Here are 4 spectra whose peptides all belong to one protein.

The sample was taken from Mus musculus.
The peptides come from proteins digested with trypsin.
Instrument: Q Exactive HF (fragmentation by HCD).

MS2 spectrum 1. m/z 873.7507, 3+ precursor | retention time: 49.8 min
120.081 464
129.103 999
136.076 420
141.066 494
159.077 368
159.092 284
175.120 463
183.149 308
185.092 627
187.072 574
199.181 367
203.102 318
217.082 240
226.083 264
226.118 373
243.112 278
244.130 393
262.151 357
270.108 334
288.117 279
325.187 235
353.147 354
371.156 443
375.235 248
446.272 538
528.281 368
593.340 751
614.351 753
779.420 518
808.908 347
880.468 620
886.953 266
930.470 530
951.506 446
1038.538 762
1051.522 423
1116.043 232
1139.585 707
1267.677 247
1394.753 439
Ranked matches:
1. ADTTENQSGVSFDKTSATWFALSR (99%)
Marked peaks: F immonium 120.081 | a2 159.077 | W immonium 159.092 | y1 175.120 | int. TT-H2O 185.092 | b2 187.072 | int. TT 203.102 | int. DT 217.082 | int. DK 244.130 | y2 262.151 | b3-H2O 270.108 | b3 288.117 | b4-H2O 371.156 | y3 375.235 | y4 446.272 | y5 593.340 | y6 779.420 | y14²⁺ 808.908 | y7 880.468 | y16²⁺ 886.953 | y17²⁺ 930.470 | y8 951.506 | y9 1038.538 | y19²⁺ 1051.522 | y20²⁺ 1116.043 | y10 1139.585 | y11 1267.677

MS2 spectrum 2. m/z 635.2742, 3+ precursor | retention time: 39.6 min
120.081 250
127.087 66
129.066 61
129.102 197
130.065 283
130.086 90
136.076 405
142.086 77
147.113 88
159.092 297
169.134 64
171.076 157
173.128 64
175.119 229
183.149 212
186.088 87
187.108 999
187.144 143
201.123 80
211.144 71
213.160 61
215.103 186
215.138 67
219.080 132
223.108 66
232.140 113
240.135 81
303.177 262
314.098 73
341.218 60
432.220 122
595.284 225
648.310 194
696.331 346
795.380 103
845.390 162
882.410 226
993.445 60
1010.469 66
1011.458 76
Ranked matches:
1. DVEDSYGQQWTYEQR (99%)
Marked peaks: Y immonium 136.076 | W immonium 159.092 | y1 175.119 | int. GQ 186.088 | a2 187.108 | b2 215.103 | y2 303.177 | y3 432.220 | y4 595.284 | y5 696.331 | y6 882.410 | y7-NH3 993.445 | y7 1010.469

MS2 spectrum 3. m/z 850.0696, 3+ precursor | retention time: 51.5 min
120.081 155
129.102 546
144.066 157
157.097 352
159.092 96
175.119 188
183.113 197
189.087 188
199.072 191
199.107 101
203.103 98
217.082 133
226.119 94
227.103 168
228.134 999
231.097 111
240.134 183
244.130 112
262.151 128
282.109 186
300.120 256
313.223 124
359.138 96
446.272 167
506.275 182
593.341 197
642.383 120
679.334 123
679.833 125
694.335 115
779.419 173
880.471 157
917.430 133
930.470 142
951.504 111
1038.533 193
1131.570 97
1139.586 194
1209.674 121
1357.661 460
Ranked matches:
1. DTTENQSGVSFDKTSATWFALSR (99%)
Marked peaks: F immonium 120.081 | W immonium 159.092 | y1 175.119 | a2 189.087 | b2-H2O 199.072 | b2 217.082 | int. SGV-H2O 226.119 | int. SGV 244.130 | y2 262.151 | b3-H2O 300.120 | y4 446.272 | y5 593.341 | y6 779.419 | y7 880.471 | y17²⁺ 930.470 | y8 951.504 | y9 1038.533 | y10 1139.586

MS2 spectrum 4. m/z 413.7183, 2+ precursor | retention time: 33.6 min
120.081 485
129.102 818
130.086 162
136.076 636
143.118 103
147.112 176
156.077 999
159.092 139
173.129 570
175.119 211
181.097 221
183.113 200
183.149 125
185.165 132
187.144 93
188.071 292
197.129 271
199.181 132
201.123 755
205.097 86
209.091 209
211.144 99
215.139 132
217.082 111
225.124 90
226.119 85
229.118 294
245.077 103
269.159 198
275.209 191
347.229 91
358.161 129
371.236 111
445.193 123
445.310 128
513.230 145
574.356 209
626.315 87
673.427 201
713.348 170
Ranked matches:
1. LSLDELH (99%)
Marked peaks: y1 156.077 | a2 173.129 | b2-H2O 183.113 | b2 201.123 | y2 269.159 | int. LDE 358.161 | int. SLDE 445.193 | y4 513.230 | y5 626.315 | y6 713.348

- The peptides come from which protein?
  Sodium/potassium-transporting ATPase subunit alpha-1 (Atp1a1, Q8VDN2).

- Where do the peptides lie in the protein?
  LSLDELH (46-52), ADTTENQSGVSFDKTSATWFALSR (400-423), DTTENQSGVSFDKTSATWFALSR (401-423), DVEDSYGQQWTYEQR (897-911).

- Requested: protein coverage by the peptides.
  The peptides include 46 of the 1023 residues of the protein (4%).